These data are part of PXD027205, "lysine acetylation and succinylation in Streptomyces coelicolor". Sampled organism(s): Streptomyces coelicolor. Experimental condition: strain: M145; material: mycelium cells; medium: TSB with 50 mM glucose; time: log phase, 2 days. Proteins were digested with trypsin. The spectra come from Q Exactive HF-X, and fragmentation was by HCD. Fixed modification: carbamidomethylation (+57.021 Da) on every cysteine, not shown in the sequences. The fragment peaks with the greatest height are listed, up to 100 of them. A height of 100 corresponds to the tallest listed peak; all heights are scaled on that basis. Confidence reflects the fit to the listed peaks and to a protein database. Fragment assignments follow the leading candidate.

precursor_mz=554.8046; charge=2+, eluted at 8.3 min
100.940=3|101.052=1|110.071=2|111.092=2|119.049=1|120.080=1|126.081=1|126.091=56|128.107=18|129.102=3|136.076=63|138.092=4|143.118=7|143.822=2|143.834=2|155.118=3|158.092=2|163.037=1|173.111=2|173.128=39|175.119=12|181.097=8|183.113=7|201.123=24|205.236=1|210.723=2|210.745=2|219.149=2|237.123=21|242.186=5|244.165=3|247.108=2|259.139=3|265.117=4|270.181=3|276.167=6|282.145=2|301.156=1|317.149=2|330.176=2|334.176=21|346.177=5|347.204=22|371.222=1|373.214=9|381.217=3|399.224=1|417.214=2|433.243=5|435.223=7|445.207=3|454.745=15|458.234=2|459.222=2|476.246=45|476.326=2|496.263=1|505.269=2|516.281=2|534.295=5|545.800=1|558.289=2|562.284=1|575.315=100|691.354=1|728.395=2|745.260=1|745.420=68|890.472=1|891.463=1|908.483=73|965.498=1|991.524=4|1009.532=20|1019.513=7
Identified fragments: imm K(ac)-NH3 (126.091), imm Y (136.076), imm K(ac) (143.118), y1-NH3 (158.092), a2 (173.128), y1 (175.119), b2-H2O (183.113), b2 (201.123), internal-TY-CO (237.123), internal-K[Acetyl]V-CO (242.186), internal-TY-H2O (247.108), y2-NH3 (259.139), internal-TY (265.117), internal-K[Acetyl]V (270.181), y2 (276.167), y3-NH3 (330.176), internal-YK[Acetyl] (334.176), b3-H2O (346.177), y3 (347.204), y6++ (373.214), internal-K[Acetyl]VE (399.224), internal-TYK[Acetyl]-H2O (417.214), internal-YK[Acetyl]V (433.243), internal-TYK[Acetyl] (435.223), y7++ (454.745), y4-H2O (458.234), y4-NH3 (459.222), y4 (476.246), y8-H2O++ (496.263), y8++ (505.269), b4-H2O (516.281), b4 (534.295), precursor-H2O++ (545.800), y5-NH3 (558.289), internal-YK[Acetyl]VE (562.284), y5 (575.315), y6-NH3 (728.395), y6 (745.420), y7-H2O (890.472), y7-NH3 (891.463), y7 (908.483), y8-H2O (991.524), y8 (1009.532)
Best candidate: VTYK[Acetyl]VEATR
Confidence in the match: 0.99
PTMs: acetylation on K4; Formula: C49H81N13O16; Theoretical neutral mass: 1107.5924 Da; Precursor error: +2.0 ppm; Protein: DNA-directed RNA polymerase subunit alpha (rpoA, P60312); Species: Streptomyces coelicolor; Neutral mass: 1107.595 Da